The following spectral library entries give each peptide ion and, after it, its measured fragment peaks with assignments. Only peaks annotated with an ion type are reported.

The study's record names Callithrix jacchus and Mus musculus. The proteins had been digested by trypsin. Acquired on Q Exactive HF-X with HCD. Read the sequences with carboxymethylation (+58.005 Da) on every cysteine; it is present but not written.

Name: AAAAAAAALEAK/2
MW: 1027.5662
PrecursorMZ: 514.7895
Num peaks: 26
84.045 9 imm. E-H2O
84.081 30 imm. K-NH3
86.097 54 imm. L/I
102.055 14 imm. E
115.087 53 a2
129.102 33 y1-H2O
130.086 9 y1-NH3
143.081 98 b2
147.113 20 y1
186.124 5 a3
201.123 8 y2-NH3
214.118 100 b3
218.150 14 y2
257.161 17 a4
285.155 35 b4
328.197 6 a5
329.183 8 y3-H2O
347.191 9 y3
356.191 18 b5
427.231 6 b6
460.276 9 y4
602.349 23 y6
673.387 26 y7
744.419 25 y8
815.467 15 y9
886.492 10 y10
Est. probability: 0.99

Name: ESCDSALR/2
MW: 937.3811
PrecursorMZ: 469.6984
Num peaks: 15
84.045 21 imm. E-H2O
86.097 100 imm. L/I
88.040 8 imm. D
102.055 32 a1
158.092 10 y1-NH3
175.119 42 y1
189.087 14 a2
199.071 10 b2-H2O
271.176 6 y2-NH3
288.202 13 y2
359.239 9 y3
446.271 31 y4
543.291 7 y5-H2O
561.299 14 y5
722.309 6 y6
Est. probability: 0.99

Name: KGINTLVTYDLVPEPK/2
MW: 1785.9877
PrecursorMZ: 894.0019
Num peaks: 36
129.102 21 y1-H2O
130.086 5 y1-NH3
136.075 6 imm. Y
147.113 12 y1
169.134 4 int(VP-CO)
171.112 5 int(GI)
183.113 4 int(VT-H2O)
197.128 4 int(VP)
199.107 6 int(PE-CO)
200.139 11 int(IN-CO)
201.123 8 int(VT)
215.139 5 int(TL)
226.155 16 y2-H2O
227.102 7 int(PE)
228.134 14 int(IN)
244.165 100 y2
299.207 6 b3
355.198 6 y3-H2O
396.225 6 b4-NH3
470.260 74 y4
569.328 5 y5
610.357 4 b6-NH3
627.383 8 b6
682.414 7 y6
726.456 11 b7
885.494 6 p-NH3++
960.506 4 y8
1061.555 10 y9
1105.589 13 b10
1160.617 10 y10
1218.676 9 b11
1273.703 6 y11
1300.727 4 b12-NH3
1317.738 20 b12
1374.749 4 y12
1543.841 6 b14
Est. probability: 0.99